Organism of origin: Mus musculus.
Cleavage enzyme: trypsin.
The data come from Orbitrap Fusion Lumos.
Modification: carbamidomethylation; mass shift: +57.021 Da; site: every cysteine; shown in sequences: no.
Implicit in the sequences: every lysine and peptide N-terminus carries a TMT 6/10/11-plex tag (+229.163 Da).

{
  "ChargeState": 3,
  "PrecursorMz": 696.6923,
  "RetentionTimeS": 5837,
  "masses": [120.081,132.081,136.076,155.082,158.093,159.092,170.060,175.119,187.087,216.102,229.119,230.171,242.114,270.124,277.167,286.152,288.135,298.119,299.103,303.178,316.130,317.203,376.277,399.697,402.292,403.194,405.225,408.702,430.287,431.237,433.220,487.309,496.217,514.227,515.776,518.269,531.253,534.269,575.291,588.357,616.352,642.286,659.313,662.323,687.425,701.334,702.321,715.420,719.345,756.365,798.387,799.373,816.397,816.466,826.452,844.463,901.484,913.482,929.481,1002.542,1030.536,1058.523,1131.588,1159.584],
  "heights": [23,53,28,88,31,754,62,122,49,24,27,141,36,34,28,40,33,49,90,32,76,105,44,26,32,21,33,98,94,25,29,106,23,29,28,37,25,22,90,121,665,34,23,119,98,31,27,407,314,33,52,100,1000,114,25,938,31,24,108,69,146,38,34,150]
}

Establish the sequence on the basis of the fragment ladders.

For the precursor at m/z 696.6923 in charge state 3+, the neutral mass is 2087.055 Da.

y series | from C-terminus | start H2O + H+ (19.018):
y1 175.119: +156.101 = R
y2 303.178: +128.059 = Q
y3 431.237: +128.059 = Q
y4 518.269: +87.032 = S
y5 575.291: +57.022 = G
y6 662.323: +87.032 = S
y7 719.345: +57.022 = G
y8 816.397: +97.052 = P
y9 929.481: +113.084 = L/I
y10 1058.523: +129.042 = E
Delta mass, final y ion to intact peptide (MH+): 1029.54 = an unresolved gap

b series, N-terminal end first, starting from the mass of a proton (1.007):
b1 317.203: +316.196 = S with the terminal +229.16
b2 430.287: +113.084 = L/I
b3 487.309: +57.022 = G
b4 616.352: +129.043 = E
b5 715.420: +99.068 = V
b6 844.463: +129.043 = E
b7 1030.536: +186.073 = W
b8 1159.584: +129.048 = E

The sequence assigned to this spectrum is SLGEVEWELPGSGSQQR, and its computed mass is 2087.049 Da. The steps do not tell L from I, so the letters chosen there are not shown by the ladders.

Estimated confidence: secure
Fragment ions: int. PG (155.082), y1-17 (158.093), immonium W (159.092), y1 (175.119), int. EV (229.119), cleaved tag (230.171), int. PGS (242.114), y2-17 (286.152), int. EW-28 (288.135), int. EW-18 (298.119), y2 (303.178), int. EW (316.130), b1 (317.203), y8-18^2 (399.697), a2 (402.292), y8^2 (408.702), b2 (430.287), y3 (431.237), b3 (487.309), int. PGSGSQ (514.227), y4 (518.269), y5 (575.291), a4 (588.357), b4 (616.352), y6 (662.323), a5 (687.425), y7-18 (701.334), y7-17 (702.321), b5 (715.420), y7 (719.345), y8-18 (798.387), y8-17 (799.373), y8 (816.397), a6 (816.466), b6-18 (826.452), b6 (844.463), y9 (929.481), a7 (1002.542), b7 (1030.536), y10 (1058.523), a8 (1131.588), b8 (1159.584)